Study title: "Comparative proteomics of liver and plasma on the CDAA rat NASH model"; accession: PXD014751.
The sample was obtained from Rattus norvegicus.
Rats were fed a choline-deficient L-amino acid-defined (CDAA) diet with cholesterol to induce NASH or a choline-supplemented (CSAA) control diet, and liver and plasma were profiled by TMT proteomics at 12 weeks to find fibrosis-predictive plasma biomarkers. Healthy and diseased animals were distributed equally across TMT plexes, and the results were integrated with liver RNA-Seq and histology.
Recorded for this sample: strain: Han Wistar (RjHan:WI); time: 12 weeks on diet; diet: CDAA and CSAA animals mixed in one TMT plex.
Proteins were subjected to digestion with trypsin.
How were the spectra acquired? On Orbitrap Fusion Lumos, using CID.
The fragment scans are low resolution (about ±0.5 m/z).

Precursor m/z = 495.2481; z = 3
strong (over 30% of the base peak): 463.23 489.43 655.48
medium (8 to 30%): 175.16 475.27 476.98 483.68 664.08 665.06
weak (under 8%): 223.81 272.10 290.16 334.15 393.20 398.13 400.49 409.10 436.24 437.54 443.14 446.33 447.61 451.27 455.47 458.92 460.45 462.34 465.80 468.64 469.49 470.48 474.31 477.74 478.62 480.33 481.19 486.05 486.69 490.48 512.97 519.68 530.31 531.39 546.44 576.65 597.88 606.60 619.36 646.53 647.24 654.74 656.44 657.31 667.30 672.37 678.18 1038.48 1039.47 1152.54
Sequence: (tmt)-YHHQQDRDR [firm, 99%]
Modifications: a TMT 6/10/11-plex tag on the N-terminus
Formula: C59[13C]4H95N22[15N]O19
Calculated monoisotopic mass: 1482.7279 Da
Backbone bonds with an ion: 7 of 8
Source protein: Heterogeneous nuclear ribonucleoprotein U-like protein 2 (Hnrnpul2, A6HZV0)
Position in protein: 738-746
Taxon: Rattus norvegicus
Measured neutral mass: 1482.722 Da
Cleavage: one end was not made by the enzyme
Labelled peaks:
175.16,y1 +R
223.81,y3^2 +RD
409.10,y6^2 +QQD
393.20,b1 +(tmt)-Y
530.31,b2 +H
667.30,b3 +H
398.13,b4^2 +Q
1038.48,b6 +QD
519.68,b6^2
597.88,b7^2 +R
655.48,b8^2 +D
646.53,b8-H2O^2
489.43,parent-H2O^3
531.39,b2+i
1039.47,b6+i